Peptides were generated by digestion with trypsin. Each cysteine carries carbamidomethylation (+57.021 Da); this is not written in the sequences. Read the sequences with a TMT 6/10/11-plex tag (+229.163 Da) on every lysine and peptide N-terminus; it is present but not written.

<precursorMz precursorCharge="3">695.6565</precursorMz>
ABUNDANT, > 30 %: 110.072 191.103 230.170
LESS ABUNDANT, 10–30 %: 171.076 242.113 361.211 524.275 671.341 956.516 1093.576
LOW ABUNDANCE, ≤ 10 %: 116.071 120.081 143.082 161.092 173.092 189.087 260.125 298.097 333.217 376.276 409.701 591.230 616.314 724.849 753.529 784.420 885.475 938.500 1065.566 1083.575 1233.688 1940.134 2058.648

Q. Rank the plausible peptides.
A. MYFLTAHHCGMGTASTA (confidence 0.99)

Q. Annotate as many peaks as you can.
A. 191.10 (y2+), 361.21 (b1+), 524.28 (b2+), 671.34 (b3+), 784.42 (b4+), 885.48 (b5+), 956.52 (b6+), 1093.58 (b7+), 173.09 (y2-H2O+), 260.13 (y3-H2O+), 938.50 (b6-H2O+), 333.22 (a1+), 161.09 (ST-CO internal), 171.08 (ST-H2O internal), 189.09 (ST internal), 298.10 (HC internal), 110.07 (immonium H), 120.08 (immonium F), 230.17 (whole tag)